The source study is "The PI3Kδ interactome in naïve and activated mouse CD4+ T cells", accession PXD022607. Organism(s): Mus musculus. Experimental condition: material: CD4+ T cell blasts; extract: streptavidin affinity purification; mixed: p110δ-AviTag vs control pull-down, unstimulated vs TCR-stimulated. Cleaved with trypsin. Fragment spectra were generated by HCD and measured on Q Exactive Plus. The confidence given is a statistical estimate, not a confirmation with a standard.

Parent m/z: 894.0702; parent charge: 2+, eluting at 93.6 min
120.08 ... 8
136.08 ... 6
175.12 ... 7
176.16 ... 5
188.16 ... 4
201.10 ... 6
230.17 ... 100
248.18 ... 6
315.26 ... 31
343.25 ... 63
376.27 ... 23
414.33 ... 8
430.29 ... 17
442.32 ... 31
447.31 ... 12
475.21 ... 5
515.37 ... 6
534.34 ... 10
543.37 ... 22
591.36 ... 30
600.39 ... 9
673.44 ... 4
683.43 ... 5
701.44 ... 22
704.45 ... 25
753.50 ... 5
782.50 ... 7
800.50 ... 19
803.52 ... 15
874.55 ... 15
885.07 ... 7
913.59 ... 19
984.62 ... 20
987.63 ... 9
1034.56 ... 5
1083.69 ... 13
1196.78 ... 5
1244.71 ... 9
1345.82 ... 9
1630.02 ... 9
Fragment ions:
376.27	y1
447.31	y2
534.34	y3
591.36	y4
704.45	y5
803.52	y6
874.55	y7
987.63	y8
1345.82	y12
343.25	b1
442.32	b2
543.37	b3
600.39	b4
701.44	b5
800.50	b6
913.59	b7
984.62	b8
1083.69	b9
1196.78	b10
430.29	y2-NH3
683.43	b5-H2O
782.50	b6-H2O
315.26	a1
414.33	a2
515.37	a3
673.44	a5
885.07	prec-H2O++
230.17	intact tag
Best hit: [+229.1629]-LVTGTVLAVLGSAK[+229.1629], firm
Modifications: a TMT 6/10/11-plex tag on the N-terminus and a TMT 6/10/11-plex tag on K14
Formula: C76[13C]8H149N17[15N]2O22
Mass error: -4.2 ppm
Intensity explained: 88%
Protein match: DNA polymerase delta subunit 2 (Pold2, O35654)
Position in protein: 153-166
Residues the ladder does not order: none